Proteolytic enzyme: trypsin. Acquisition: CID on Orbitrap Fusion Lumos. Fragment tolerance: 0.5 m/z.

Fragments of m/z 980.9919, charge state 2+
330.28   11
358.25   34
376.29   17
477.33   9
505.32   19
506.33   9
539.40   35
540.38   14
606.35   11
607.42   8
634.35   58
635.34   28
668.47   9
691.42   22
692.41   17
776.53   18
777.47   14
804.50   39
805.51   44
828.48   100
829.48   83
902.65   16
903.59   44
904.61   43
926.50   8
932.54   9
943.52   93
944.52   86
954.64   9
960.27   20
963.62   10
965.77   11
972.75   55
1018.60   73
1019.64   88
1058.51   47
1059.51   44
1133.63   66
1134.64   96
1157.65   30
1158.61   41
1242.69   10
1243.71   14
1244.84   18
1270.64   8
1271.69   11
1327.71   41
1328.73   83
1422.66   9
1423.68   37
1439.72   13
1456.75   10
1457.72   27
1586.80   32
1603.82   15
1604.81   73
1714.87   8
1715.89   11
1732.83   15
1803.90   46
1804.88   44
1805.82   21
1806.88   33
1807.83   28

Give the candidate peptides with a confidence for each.
(+229.16)-QFEGLVDDC(+57.02)EYK(+229.16)
P(correct): 0.99

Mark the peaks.
330.28 = a1, 358.25 = b1, 376.29 = y1, 477.33 = a2, 505.32 = b2, 539.40 = y2, 540.38 = y2 13C, 606.35 = a3, 634.35 = b3, 635.34 = b3 13C, 668.47 = y3, 691.42 = b4, 776.53 = a5, 804.50 = b5, 828.48 = y4, 903.59 = b6, 926.50 = y5-17, 943.52 = y5, 1018.60 = b7, 1058.51 = y6, 1133.63 = b8, 1157.65 = y7, 1270.64 = y8, 1327.71 = y9, 1422.66 = b10, 1439.72 = y10-17, 1456.75 = y10, 1603.82 = y11

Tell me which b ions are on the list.
b1, b2, b3, b4, b5, b6, b7, b8 and b10.